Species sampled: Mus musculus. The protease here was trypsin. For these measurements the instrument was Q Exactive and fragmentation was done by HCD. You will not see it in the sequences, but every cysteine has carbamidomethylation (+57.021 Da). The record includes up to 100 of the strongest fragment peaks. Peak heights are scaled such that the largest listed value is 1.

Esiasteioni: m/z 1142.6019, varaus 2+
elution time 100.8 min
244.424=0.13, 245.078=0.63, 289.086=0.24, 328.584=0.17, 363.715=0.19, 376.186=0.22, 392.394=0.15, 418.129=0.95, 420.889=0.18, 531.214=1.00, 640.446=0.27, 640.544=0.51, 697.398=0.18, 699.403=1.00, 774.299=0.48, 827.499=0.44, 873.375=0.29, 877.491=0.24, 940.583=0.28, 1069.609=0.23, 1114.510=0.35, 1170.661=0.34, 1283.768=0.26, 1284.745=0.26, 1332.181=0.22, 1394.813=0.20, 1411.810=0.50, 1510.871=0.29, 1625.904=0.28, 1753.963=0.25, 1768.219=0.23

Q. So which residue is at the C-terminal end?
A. K = lysine.

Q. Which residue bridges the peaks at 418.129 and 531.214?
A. With a residue mass of 113.084, leucine or isoleucine (L/I) matches the gap of 113.085.

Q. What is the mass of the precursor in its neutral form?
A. 2283.189 Da. Working: subtract the proton mass 1.00728 from the m/z, then multiply by 2.

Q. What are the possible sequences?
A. [Acetyl]-MDELQDVQLTEIKPLLNDK, 0.99

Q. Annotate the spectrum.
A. internal-DE at 245.08, b2 at 289.09, y3 at 376.19, b3 at 418.13, b4 at 531.21, y12-18^2 at 697.40, y6 at 699.40, b6 at 774.30, y7 at 827.50, b7 at 873.38, y15^2 at 877.49, y8 at 940.58, y9 at 1069.61, b9 at 1114.51, y10 at 1170.66, y11 at 1283.77, y12-17 at 1394.81, y12 at 1411.81, y13 at 1510.87, y14 at 1625.90, y15 at 1753.96

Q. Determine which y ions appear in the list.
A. y3, y6, y7, y8, y9, y10, y11, y12, y13, y14 and y15.

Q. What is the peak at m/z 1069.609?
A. m/z: 1069.609 | Ion: y9 | Description: the last 9 residues (EIKPLLNDK), charge 1+

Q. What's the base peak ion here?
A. m/z 531.214 is labelled b4, which refers to the first 4 residues (MDEL), charge 1+.